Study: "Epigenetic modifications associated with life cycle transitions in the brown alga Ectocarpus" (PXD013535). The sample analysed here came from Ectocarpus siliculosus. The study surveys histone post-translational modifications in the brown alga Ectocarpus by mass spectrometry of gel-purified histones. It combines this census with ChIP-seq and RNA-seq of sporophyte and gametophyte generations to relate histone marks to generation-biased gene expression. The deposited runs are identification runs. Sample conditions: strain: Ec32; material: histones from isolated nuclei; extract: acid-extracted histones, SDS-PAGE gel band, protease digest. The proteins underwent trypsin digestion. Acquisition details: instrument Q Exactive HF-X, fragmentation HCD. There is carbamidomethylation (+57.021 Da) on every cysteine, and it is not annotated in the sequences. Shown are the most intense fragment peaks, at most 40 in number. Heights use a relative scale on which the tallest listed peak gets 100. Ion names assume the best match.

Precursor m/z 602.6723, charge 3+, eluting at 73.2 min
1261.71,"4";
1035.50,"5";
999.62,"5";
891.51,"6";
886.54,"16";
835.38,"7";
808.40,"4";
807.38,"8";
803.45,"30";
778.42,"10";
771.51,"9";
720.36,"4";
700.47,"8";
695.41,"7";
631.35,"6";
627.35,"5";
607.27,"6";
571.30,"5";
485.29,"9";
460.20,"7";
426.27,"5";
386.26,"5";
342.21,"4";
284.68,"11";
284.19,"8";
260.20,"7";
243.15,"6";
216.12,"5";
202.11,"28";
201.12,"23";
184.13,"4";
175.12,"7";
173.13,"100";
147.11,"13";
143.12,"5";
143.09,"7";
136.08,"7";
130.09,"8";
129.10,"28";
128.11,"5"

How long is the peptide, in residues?
16 residues.

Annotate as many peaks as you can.
129.10 y1-H2O, 130.09 y1-NH3, 147.11 y1, 173.13 a2, 201.12 b2, 243.15 int NK, 260.20 y2, 342.21 int VNK, 386.26 y7++, 460.20 int SEKD, 695.41 y12++, 700.47 y6, 771.51 y7, 803.45 y14++, 807.38 b7, 886.54 y8, 999.62 y9, 1035.50 b9, 1261.71 y11

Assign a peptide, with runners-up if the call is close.
SISEKDFLDAVNKVIK [0.99]

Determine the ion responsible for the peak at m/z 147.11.
The peak at m/z 147.11 is assigned to y1, which represents the last residue (K), charge 1+.

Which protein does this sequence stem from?
26S proteasome regulatory ATPase subunit (Esi_0455_0003, D7G1P5), residues 149 to 164.

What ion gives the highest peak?
The peak at m/z 173.13 is a2: the first 2 residues (SI), charge 1+, minus CO.

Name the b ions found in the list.
b2, b7 and b9.